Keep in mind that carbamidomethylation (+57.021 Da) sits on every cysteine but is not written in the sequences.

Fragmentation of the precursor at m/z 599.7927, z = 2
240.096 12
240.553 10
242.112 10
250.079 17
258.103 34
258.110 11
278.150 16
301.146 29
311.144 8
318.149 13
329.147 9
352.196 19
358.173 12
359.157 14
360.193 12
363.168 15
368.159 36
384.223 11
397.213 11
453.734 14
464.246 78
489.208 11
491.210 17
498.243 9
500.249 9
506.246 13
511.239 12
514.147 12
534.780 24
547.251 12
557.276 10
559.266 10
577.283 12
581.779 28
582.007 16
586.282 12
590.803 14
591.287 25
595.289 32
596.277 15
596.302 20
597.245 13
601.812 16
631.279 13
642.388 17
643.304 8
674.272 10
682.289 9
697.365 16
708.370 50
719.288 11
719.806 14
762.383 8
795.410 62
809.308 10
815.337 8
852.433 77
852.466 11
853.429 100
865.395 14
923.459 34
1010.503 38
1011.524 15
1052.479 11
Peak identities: [(464.246, "y4"), (595.289, "y5 +M"), (708.370, "y6 +I"), (795.410, "y7 +S"), (852.433, "y8 +G"), (923.459, "y9 +A"), (1010.503, "y10 +S"), (491.210, "b6"), (1052.479, "b11"), (258.110, "b3-H2O"), (329.147, "b4-H2O"), (586.282, "b7-H2O"), (591.287, "precursor-NH3++")]
Call: STSAGSIMPGYK, near certain, 99%
Mods: none
Monoisotopic mass: 1197.5700 Da
Explained intensity: 36%
Measured neutral mass: 1197.571 Da

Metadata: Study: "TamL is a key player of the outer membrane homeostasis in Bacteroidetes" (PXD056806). The material is from Flavobacterium johnsoniae. Experimental condition: medium: CYE medium. The sample was digested using trypsin. Instrument = timsTOF Pro.